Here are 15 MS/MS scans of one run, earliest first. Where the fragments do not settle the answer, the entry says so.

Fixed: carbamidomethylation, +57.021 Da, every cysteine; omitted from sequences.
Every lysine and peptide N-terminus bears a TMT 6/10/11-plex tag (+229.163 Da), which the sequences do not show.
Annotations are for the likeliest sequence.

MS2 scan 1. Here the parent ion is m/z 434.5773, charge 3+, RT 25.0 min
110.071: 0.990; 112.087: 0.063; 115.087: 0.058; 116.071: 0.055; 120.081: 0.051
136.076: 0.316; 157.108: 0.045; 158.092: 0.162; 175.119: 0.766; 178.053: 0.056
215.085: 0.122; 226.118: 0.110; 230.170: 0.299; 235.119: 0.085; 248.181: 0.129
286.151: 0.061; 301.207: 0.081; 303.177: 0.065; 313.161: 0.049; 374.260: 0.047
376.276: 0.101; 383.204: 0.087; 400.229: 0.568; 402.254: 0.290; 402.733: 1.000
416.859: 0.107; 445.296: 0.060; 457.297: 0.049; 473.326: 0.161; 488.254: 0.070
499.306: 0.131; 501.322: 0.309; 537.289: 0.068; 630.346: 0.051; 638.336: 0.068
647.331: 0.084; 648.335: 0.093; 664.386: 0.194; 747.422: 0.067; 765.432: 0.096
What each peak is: 175.119 = y1 +R, 303.177 = y2 +Q, 400.229 = y3 +P, 537.289 = y4 +H, 638.336 = y5 +T, 301.207 = b1 +A, 402.254 = b2 +T, 501.322 = b3 +V, 664.386 = b4 +Y, 765.432 = b5 +T, 157.108 = y1-H2O, 158.092 = y1-NH3, 286.151 = y2-NH3, 383.204 = y3-NH3, 747.422 = b5-H2O, 374.260 = a2, 473.326 = a3, 226.118 = int. PQ, 235.119 = int. HP, 110.071 = H immonium, 112.087 = R-NH3 immonium, 136.076 = Y immonium, 230.170 = tag ion
Suggested sequence: ATVYTHPQR (confidence 0.99)
Mods: only the fixed ones
Chemical formula: C55[13C]4H93N16[15N]O16
Backbone bonds with an ion: 8 of 8

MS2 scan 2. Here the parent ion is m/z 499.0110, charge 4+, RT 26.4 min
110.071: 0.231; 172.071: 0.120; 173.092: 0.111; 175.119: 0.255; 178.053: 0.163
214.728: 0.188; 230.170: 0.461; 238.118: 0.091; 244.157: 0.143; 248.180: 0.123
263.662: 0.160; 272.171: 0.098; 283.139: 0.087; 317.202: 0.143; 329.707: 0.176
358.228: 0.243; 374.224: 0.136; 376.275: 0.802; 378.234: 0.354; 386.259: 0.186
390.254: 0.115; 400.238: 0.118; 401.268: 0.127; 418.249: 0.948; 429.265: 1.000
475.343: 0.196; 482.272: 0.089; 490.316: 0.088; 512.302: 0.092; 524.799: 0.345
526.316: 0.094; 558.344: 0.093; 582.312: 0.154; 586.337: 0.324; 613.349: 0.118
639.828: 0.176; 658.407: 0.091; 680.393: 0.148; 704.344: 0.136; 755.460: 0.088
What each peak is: 376.275 = y1 +K, 475.343 = y2 +V, 524.799 = y7++, 582.312 = y8++ +D, 639.828 = y9++ +D, 704.344 = y10++ +E, 317.202 = b1 +S, 418.249 = b2 +T, 586.337 = b4 +PA, 400.238 = b2-H2O, 390.254 = a2, 558.344 = a4, 230.170 = tag ion
Suggested sequence: STPAEDDSRDSQVK (confidence 0.99)
Mods: only the fixed ones
Chemical formula: C76[13C]8H139N21[15N]2O32
Backbone bonds with an ion: 8 of 13
Taxon: Homo sapiens

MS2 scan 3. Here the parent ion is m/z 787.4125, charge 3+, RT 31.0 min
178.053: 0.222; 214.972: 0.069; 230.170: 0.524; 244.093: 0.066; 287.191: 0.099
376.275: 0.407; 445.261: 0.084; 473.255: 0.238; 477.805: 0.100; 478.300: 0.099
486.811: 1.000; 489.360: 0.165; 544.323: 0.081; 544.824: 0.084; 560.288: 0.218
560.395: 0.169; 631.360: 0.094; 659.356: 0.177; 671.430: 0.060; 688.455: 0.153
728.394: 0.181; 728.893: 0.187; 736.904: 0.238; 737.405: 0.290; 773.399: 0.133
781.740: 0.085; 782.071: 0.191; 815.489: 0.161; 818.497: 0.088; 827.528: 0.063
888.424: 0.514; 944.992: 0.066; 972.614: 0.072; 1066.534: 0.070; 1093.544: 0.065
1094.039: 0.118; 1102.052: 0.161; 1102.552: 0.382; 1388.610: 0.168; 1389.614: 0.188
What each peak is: 376.275 = y1 +K, 489.360 = y2 +L, 560.395 = y3 +A, 688.455 = y4 +Q, 972.614 = y6 +QR, 486.811 = y6++, 544.323 = y7++ +D, 736.904 = y11++, 287.191 = b1 +G, 473.255 = b3 +GE, 560.288 = b4 +S, 659.356 = b5 +V, 773.399 = b6 +N, 888.424 = b7 +D, 1388.610 = b12, 671.430 = y4-NH3, 827.528 = y5-NH3, 478.300 = y6-NH3++, 728.394 = y11-NH3++, 445.261 = a3, 631.360 = a5, 781.740 = precursor-NH3+++, 244.093 = int. DQ, 230.170 = tag ion, 544.824 = y7++ isotope, 728.893 = y11-NH3++ isotope, 737.405 = y11++ isotope, 782.071 = precursor-NH3+++ isotope, 1389.614 = b12 isotope
Suggested sequence: GGESVNDQGAEDQRQALK (confidence 0.99)
Mods: only the fixed ones
Chemical formula: C91[13C]8H164N28[15N]2O36
Backbone bonds with an ion: 12 of 17

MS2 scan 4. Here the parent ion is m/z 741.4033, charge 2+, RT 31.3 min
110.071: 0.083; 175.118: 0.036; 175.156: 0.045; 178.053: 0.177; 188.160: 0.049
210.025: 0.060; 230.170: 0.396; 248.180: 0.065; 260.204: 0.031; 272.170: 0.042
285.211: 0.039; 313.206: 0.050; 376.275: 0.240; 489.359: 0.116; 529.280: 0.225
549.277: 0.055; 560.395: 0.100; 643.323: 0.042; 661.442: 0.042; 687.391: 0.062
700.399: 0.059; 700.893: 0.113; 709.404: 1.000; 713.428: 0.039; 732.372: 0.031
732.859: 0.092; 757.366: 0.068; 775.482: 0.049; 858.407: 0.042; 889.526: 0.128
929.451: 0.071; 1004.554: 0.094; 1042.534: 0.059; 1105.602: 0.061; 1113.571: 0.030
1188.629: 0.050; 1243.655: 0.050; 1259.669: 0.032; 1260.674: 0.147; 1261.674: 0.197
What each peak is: 376.275 = y1 +K, 489.359 = y2 +L, 560.395 = y3 +A, 661.442 = y4 +T, 775.482 = y5 +N, 889.526 = y6 +N, 1004.554 = y7 +D, 1105.602 = y8 +T, 529.280 = b3-CH4SO, 643.323 = b4-CH4SO, 757.366 = b5-CH4SO, 858.407 = b6-CH4SO, 929.451 = b7-CH4SO, 1042.534 = b8-CH4SO, 709.404 = precursor-CH4SO++, 230.170 = tag ion
Suggested sequence: M[+15.9949]TDNNTALK (confidence 0.99)
Mods: oxidation on M1
Chemical formula: C56[13C]8H110N14[15N]2O21S
Backbone bonds with an ion: 8 of 8

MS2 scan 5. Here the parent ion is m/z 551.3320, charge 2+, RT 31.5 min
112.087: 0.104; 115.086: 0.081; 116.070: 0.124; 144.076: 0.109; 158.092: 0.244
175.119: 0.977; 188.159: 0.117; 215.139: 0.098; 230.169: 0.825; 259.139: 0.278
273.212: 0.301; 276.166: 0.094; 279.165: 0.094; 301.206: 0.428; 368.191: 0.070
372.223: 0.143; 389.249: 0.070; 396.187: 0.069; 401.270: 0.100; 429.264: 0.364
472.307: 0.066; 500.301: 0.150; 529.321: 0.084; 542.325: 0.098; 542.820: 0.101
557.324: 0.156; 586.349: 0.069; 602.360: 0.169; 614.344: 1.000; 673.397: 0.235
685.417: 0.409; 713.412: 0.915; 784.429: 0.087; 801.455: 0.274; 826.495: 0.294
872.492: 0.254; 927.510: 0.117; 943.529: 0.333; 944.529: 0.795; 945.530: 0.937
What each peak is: 175.119 = y1 +R, 276.166 = y2 +T, 389.249 = y3 +L, 602.360 = y6 +GGV, 673.397 = y7 +A, 801.455 = y8 +Q, 301.206 = b1 +A, 429.264 = b2 +Q, 500.301 = b3 +A, 557.324 = b4 +G, 614.344 = b5 +G, 713.412 = b6 +V, 826.495 = b7 +L, 158.092 = y1-NH3, 259.139 = y2-NH3, 372.223 = y3-NH3, 784.429 = y8-NH3, 273.212 = a1, 401.270 = a2, 472.307 = a3, 586.349 = a5, 685.417 = a6, 542.325 = precursor-H2O++, 542.820 = precursor-NH3++, 215.139 = int. LT, 112.087 = R-NH3 immonium, 230.169 = tag ion
Suggested sequence: AQAGGVLTR (confidence 0.99)
Mods: only the fixed ones
Chemical formula: C44[13C]4H85N14[15N]O14
Backbone bonds with an ion: 8 of 8

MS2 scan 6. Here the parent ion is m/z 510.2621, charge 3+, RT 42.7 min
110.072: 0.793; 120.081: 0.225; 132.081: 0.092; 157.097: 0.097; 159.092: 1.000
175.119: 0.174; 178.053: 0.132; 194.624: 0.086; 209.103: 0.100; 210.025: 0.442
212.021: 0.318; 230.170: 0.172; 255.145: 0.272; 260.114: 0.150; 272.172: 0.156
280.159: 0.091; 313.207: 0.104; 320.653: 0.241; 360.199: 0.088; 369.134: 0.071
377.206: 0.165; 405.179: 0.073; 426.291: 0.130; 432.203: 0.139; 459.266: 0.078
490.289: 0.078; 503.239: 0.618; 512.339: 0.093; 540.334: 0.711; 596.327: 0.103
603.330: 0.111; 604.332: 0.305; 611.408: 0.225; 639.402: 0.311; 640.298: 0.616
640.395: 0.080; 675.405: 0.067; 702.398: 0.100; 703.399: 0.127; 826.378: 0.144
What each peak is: 175.119 = y1 +R, 272.172 = y2 +P, 432.203 = y3 +C, 503.239 = y4 +A, 640.298 = y5 +H, 320.653 = y5++, 826.378 = y6 +W, 377.206 = b1 +M[+15.9949], 490.289 = b2 +L, 604.332 = b3 +N, 703.399 = b4 +V, 255.145 = y2-NH3, 405.179 = y6-NH3++, 426.291 = b2-CH4SO, 540.334 = b3-CH4SO, 639.402 = b4-CH4SO, 675.405 = a4, 209.103 = int. HA, 369.134 = int. HAC, 110.072 = H immonium, 159.092 = W immonium, 230.170 = tag ion
Suggested sequence: M[+15.9949]LNVWHACPR (confidence 0.99)
Mods: oxidation on M1
Chemical formula: C64[13C]4H106N19[15N]O16S2
Backbone bonds with an ion: 9 of 9

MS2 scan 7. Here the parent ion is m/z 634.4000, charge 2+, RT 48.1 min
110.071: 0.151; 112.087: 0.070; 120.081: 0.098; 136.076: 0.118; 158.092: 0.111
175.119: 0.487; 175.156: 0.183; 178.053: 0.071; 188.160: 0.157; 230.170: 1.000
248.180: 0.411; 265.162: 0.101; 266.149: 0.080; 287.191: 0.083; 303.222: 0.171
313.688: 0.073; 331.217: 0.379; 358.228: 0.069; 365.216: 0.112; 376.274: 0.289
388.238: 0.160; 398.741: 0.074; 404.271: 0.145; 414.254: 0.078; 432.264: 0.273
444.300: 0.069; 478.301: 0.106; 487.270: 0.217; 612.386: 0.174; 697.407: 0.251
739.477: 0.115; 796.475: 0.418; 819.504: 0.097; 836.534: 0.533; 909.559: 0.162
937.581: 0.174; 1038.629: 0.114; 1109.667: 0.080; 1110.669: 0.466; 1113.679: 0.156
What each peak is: 175.119 = y1 +R, 739.477 = y7, 836.534 = y8 +P, 937.581 = y9 +T, 331.217 = b1 +T, 432.264 = b2 +T, 697.407 = b5 +PPA, 796.475 = b6 +V, 909.559 = b7 +L, 158.092 = y1-NH3, 819.504 = y8-NH3, 414.254 = b2-H2O, 303.222 = a1, 404.271 = a2, 266.149 = int. PPA, 365.216 = int. PPAV, 478.301 = int. PPAVL, 112.087 = R-NH3 immonium, 230.170 = tag ion
Suggested sequence: TTPPAVLLAR (confidence 0.99)
Mods: only the fixed ones
Chemical formula: C55[13C]4H103N14[15N]O15
Backbone bonds with an ion: 7 of 9

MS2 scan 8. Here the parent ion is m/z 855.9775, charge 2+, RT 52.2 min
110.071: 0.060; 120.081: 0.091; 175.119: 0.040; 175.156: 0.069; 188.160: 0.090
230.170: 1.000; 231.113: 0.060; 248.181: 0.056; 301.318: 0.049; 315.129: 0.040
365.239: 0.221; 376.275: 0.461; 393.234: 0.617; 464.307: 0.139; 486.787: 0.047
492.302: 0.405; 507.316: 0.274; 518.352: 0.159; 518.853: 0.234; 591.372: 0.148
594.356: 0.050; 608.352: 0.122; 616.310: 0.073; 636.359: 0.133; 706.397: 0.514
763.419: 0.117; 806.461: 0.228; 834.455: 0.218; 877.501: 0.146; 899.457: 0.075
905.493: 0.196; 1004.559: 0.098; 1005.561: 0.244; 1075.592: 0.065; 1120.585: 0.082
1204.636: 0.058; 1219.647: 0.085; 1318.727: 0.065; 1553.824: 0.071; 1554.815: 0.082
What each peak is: 376.275 = y1 +K, 507.316 = y2 +M, 636.359 = y3 +E, 806.461 = y5 +VA, 877.501 = y6 +A, 1005.561 = y8 +GA, 1120.585 = y9 +D, 1219.647 = y10 +V, 1318.727 = y11 +V, 393.234 = b1 +Y, 492.302 = b2 +V, 591.372 = b3 +V, 706.397 = b4 +D, 763.419 = b5 +G, 834.455 = b6 +A, 905.493 = b7 +A, 1004.559 = b8 +V, 1075.592 = b9 +A, 1204.636 = b10 +E, 365.239 = a1, 464.307 = a2, 315.129 = int. DGAA, 230.170 = tag ion
Suggested sequence: YVVDGAAVAEMK (confidence 0.99)
Mods: only the fixed ones
Chemical formula: C71[13C]8H129N15[15N]2O22S
Backbone bonds with an ion: 11 of 11

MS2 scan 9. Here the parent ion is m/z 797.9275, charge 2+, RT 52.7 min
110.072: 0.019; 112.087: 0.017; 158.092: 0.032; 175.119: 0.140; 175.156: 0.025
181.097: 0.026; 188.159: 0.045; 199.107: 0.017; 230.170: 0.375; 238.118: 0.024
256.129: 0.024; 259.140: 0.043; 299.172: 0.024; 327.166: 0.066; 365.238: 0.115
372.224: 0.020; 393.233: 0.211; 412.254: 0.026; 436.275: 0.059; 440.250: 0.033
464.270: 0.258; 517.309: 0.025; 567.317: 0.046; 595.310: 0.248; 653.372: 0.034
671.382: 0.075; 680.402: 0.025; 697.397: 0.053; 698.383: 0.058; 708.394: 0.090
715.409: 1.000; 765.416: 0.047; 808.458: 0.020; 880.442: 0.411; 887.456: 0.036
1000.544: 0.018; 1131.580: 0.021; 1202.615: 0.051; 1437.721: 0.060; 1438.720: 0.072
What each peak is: 175.119 = y1 +R, 517.309 = y5, 715.409 = y7 +PT, 887.456 = y9 +GD, 1000.544 = y10 +I, 1131.580 = y11 +M, 1202.615 = y12 +A, 393.233 = b1 +Y, 464.270 = b2 +A, 595.310 = b3 +M, 708.394 = b4 +I, 765.416 = b5 +G, 880.442 = b6 +D, 158.092 = y1-NH3, 259.140 = y2-NH3, 372.224 = y3-NH3, 697.397 = y7-H2O, 698.383 = y7-NH3, 365.238 = a1, 436.275 = a2, 567.317 = a3, 680.402 = a4, 181.097 = int. PT-H2O, 199.107 = int. PT, 238.118 = int. PTG-H2O, 256.129 = int. PTG, 327.166 = int. PTGA, 440.250 = int. PTGAL, 112.087 = R-NH3 immonium, 230.170 = tag ion
Suggested sequence: YAMIGDPTGALTR (confidence 0.99)
Mods: only the fixed ones
Chemical formula: C67[13C]4H116N17[15N]O21S
Backbone bonds with an ion: 8 of 12

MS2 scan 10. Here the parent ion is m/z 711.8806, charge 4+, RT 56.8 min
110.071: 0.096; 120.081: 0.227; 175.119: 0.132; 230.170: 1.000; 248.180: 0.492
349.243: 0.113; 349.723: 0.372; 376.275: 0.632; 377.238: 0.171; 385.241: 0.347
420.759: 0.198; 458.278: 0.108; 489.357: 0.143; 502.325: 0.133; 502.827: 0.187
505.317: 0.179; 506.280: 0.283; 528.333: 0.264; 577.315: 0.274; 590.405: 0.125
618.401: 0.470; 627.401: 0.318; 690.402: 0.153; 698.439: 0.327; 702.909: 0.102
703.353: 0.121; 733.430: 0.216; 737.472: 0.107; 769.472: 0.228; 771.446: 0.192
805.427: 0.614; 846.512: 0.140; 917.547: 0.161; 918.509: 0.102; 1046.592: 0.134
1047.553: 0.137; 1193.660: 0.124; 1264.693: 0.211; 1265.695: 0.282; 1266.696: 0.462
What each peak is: 175.119 = y1 +R, 771.446 = y7, 528.333 = b3 +QAV, 627.401 = b4 +V, 698.439 = b5 +A, 769.472 = b6 +A, 120.081 = F immonium, 230.170 = tag ion
Suggested sequence: QAVVAAAAGADFIAPSAAM[+15.9949]DGQVQAIR (confidence 0.60)

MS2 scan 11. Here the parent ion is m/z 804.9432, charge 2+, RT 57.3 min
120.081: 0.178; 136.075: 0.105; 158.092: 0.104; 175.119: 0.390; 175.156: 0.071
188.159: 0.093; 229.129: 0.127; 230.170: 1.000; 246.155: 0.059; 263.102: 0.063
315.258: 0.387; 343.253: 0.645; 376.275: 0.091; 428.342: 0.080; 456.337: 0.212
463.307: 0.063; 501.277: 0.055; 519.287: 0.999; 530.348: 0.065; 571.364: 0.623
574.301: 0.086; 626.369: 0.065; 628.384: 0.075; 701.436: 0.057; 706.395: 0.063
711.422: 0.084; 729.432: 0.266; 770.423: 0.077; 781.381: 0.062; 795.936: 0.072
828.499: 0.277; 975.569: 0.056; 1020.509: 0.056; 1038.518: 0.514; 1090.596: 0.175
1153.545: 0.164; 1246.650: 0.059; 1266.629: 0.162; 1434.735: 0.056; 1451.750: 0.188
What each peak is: 175.119 = y1 +R, 246.155 = y2 +A, 519.287 = y5 +SSV, 781.381 = y7 +FD, 1038.518 = y10 +GTV, 1153.545 = y11 +D, 1266.629 = y12 +I, 343.253 = b1 +L, 456.337 = b2 +I, 571.364 = b3 +D, 628.384 = b4 +G, 729.432 = b5 +T, 828.499 = b6 +V, 975.569 = b7 +F, 1090.596 = b8 +D, 158.092 = y1-NH3, 229.129 = y2-NH3, 501.277 = y5-H2O, 1020.509 = y10-H2O, 711.422 = b5-H2O, 1246.650 = b10-H2O, 315.258 = a1, 428.342 = a2, 701.436 = a5, 795.936 = precursor-H2O++, 263.102 = int. FD, 120.081 = F immonium, 230.170 = tag ion
Suggested sequence: LIDGTVFDSSVAR (confidence 0.99)
Mods: only the fixed ones
Chemical formula: C68[13C]4H118N17[15N]O23
Backbone bonds with an ion: 10 of 12

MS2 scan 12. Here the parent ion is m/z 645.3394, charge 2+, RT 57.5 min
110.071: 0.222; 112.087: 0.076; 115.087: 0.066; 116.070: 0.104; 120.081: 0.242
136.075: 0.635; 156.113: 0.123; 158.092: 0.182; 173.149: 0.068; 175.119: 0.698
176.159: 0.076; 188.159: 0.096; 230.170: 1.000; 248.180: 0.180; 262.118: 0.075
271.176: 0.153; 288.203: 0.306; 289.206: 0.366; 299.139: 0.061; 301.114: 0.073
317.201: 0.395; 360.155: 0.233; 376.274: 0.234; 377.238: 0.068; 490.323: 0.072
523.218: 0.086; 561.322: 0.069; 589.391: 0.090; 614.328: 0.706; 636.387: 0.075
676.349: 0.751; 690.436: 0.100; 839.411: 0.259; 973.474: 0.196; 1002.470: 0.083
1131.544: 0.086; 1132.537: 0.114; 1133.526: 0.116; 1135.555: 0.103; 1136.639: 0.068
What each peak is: 175.119 = y1 +R, 288.203 = y2 +L, 614.328 = y4 +YY, 973.474 = y7 +PFD, 317.201 = b1 +S, 561.322 = b3 +PF, 676.349 = b4 +D, 839.411 = b5 +Y, 1002.470 = b6 +Y, 158.092 = y1-NH3, 271.176 = y2-NH3, 289.206 = a1, 360.155 = int. PFD, 523.218 = int. PFDY, 112.087 = R-NH3 immonium, 120.081 = F immonium, 136.075 = Y immonium, 230.170 = tag ion
Suggested sequence: SPFDYYLR (confidence 0.99)
Mods: only the fixed ones
Chemical formula: C59[13C]4H89N12[15N]O16
Backbone bonds with an ion: 6 of 7

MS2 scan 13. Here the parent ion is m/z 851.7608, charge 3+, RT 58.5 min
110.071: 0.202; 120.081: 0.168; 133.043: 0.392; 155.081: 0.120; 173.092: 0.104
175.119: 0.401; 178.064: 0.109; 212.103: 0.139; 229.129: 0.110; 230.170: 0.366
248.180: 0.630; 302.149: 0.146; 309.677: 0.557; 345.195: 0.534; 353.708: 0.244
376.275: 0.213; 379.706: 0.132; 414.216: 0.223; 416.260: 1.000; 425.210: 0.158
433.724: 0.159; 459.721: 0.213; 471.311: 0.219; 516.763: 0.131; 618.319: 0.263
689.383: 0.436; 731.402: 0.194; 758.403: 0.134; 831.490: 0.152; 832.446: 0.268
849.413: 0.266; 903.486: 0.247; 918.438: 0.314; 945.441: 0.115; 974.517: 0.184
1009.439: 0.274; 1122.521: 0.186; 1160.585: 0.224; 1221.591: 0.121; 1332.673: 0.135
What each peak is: 175.119 = y1 +R, 416.260 = y4 +GLA, 618.319 = y6 +SD, 731.402 = y7 +I, 832.446 = y8 +T, 903.486 = y9 +A, 974.517 = y10 +A, 1160.585 = y12 +GE, 1332.673 = y14 +AT, 471.311 = b2 +IQ, 689.383 = b4 +M[+15.9949]A, 849.413 = b5 +C, 1009.439 = b6 +C, 1122.521 = b7 +L, 1221.591 = b8 +V, 229.129 = y2-NH3, 945.441 = b6-CH4SO, 155.081 = int. AT-H2O, 173.092 = int. AT, 133.043 = C(cam) immonium, 230.170 = tag ion
Suggested sequence: IQM[+15.9949]ACCLVATGEAATISDGLAR (confidence 0.99)
Mods: oxidation on M3
Chemical formula: C102[13C]4H182N29[15N]O36S3
Backbone bonds with an ion: 14 of 21

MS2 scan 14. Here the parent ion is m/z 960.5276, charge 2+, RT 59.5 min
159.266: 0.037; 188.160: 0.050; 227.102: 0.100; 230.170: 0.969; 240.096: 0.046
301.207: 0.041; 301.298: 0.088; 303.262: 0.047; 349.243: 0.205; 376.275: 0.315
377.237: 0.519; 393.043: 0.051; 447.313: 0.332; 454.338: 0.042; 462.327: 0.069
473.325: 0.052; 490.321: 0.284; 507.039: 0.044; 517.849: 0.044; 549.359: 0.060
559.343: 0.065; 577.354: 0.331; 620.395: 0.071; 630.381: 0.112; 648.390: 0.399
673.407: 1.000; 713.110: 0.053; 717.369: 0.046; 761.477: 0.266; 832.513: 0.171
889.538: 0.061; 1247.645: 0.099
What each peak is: 376.275 = y1 +K, 447.313 = y2 +A, 673.407 = y4 +PE, 377.237 = b1 +F, 490.321 = b2 +L, 577.354 = b3 +S, 648.390 = b4 +A, 761.477 = b5 +L, 832.513 = b6 +A, 889.538 = b7 +G, 1247.645 = b10 +END, 559.343 = b3-H2O, 630.381 = b4-H2O, 349.243 = a1, 462.327 = a2, 549.359 = a3, 620.395 = a4, 227.102 = int. PE, 230.170 = tag ion
Suggested sequence: FLSALAGENDPEAK (confidence 0.99)
Mods: only the fixed ones
Chemical formula: C80[13C]8H140N18[15N]2O27
Backbone bonds with an ion: 10 of 13

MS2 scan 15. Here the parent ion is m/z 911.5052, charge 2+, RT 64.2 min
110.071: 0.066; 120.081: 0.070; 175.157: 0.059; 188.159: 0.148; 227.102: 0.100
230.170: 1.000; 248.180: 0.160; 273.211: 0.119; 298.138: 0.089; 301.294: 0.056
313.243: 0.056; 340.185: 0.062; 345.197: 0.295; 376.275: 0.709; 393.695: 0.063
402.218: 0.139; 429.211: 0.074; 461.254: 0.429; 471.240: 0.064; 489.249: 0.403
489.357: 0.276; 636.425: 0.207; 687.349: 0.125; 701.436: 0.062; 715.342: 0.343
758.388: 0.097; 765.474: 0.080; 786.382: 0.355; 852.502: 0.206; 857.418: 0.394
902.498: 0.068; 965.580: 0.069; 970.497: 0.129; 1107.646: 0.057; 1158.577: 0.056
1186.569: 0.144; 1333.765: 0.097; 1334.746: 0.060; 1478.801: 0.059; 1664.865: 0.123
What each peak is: 376.275 = y1 +K, 489.357 = y2 +I, 636.425 = y3 +F, 765.474 = y4 +E, 852.502 = y5 +S, 965.580 = y6 +L, 1107.646 = y8 +AA, 1333.765 = y10 +PE, 345.197 = b1 +D, 402.218 = b2 +G, 489.249 = b3 +S, 715.342 = b5 +PE, 786.382 = b6 +A, 857.418 = b7 +A, 970.497 = b8 +L, 1186.569 = b10 +SE, 471.240 = b3-H2O, 461.254 = a3, 687.349 = a5, 758.388 = a6, 1158.577 = a10, 902.498 = precursor-H2O++, 227.102 = int. PE, 298.138 = int. PEA, 120.081 = F immonium, 230.170 = tag ion
Suggested sequence: DGSPEAALSEFIK (confidence 0.99)
Mods: only the fixed ones
Chemical formula: C76[13C]8H134N16[15N]2O26
Backbone bonds with an ion: 11 of 12

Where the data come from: Proteolytic enzyme: trypsin.